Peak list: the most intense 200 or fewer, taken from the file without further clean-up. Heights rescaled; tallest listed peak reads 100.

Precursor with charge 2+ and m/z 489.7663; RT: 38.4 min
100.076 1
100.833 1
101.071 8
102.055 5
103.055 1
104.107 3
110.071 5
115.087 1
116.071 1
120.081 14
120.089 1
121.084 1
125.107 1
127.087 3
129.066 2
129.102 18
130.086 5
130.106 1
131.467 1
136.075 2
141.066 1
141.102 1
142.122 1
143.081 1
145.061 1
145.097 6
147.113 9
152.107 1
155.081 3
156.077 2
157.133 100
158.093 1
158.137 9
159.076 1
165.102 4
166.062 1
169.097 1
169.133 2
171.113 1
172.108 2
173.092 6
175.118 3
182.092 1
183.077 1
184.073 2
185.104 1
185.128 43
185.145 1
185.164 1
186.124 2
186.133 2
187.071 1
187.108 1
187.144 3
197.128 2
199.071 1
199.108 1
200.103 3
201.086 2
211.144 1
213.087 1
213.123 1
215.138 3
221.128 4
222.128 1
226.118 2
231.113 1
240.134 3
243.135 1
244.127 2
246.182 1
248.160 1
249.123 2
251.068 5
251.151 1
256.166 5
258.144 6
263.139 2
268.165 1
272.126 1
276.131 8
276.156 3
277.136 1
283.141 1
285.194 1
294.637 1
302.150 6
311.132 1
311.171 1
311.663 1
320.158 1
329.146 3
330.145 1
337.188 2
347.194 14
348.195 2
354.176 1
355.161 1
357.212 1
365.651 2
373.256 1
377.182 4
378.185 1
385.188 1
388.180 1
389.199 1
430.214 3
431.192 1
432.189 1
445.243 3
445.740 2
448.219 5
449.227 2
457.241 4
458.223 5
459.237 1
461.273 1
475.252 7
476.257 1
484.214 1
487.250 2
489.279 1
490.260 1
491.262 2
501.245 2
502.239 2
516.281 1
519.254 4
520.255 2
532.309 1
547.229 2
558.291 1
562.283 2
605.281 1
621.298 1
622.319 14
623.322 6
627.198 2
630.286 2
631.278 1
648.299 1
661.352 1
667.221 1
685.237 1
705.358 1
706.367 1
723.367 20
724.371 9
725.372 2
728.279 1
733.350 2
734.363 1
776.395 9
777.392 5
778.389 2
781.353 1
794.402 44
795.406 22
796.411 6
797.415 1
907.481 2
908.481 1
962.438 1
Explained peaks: [(147.113, "y1 +K"), (276.156, "y2 +E"), (347.194, "y3 +A"), (475.252, "y4 +Q"), (622.319, "y5 +F"), (311.663, "y5++"), (723.367, "y6 +T"), (794.402, "y7 +A"), (907.481, "y8 +L"), (185.128, "b2 +AL"), (256.166, "b3 +A"), (357.212, "b4 +T"), (129.102, "y1-H2O"), (130.086, "y1-NH3"), (258.144, "y2-H2O"), (457.241, "y4-H2O"), (458.223, "y4-NH3"), (705.358, "y6-H2O"), (776.395, "y7-H2O"), (445.243, "y8-H2O++"), (157.133, "a2"), (145.097, "internal AT-CO"), (155.081, "internal AT-H2O"), (172.108, "internal QA-CO"), (173.092, "internal AT"), (183.077, "internal AE-H2O"), (200.103, "internal QA"), (201.086, "internal AE"), (221.128, "internal TF-CO"), (231.113, "internal TF-H2O"), (249.123, "internal TF"), (302.150, "internal ATF-H2O"), (311.132, "internal QAE-H2O"), (320.158, "internal ATF"), (329.146, "internal QAE"), (377.182, "internal TFQ"), (448.219, "internal ATFQ"), (101.071, "immonium Q"), (102.055, "immonium E"), (120.081, "immonium F"), (121.084, "immonium F isotope"), (130.106, "y1-H2O isotope"), (158.137, "a2 isotope"), (348.195, "y3 isotope"), (378.185, "internal TFQ isotope"), (445.740, "y8-H2O++ isotope"), (449.227, "internal ATFQ isotope"), (476.257, "y4 isotope"), (623.322, "y5 isotope"), (724.371, "y6 isotope"), (725.372, "y6 2nd isotope"), (777.392, "y7-H2O isotope"), (778.389, "y7-H2O 2nd isotope"), (795.406, "y7 isotope"), (796.411, "y7 2nd isotope"), (797.415, "y7 3rd isotope"), (908.481, "y8 isotope")]
Top hit: ALATFQAEK, confident
Calculated monoisotopic mass: 977.5182 Da
Precursor error: -0.2 ppm
Backbone bonds with an ion: 8 of 8
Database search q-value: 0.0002
Taxon: Chlorella vulgaris
Measured neutral mass: 977.518 Da
Order not fixed by the main ion series: none

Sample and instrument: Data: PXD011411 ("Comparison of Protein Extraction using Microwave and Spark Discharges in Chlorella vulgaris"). Origin (species): Chlorella vulgaris. The study compares protein extraction from the green alga Chlorella vulgaris by classical microwave treatment and by a self-developed spark discharge (plasma), and looks at protein modifications to judge which method is gentler. Proteins were recovered from the supernatant and the pellet, processed either directly after treatment or after 2 h incubation on ice. The sample: material: whole cells; treatment: spark discharge; extract: pellet; time: directly processed. Digestion: trypsin. Fragmentation by HCD; spectra measured on Q Exactive.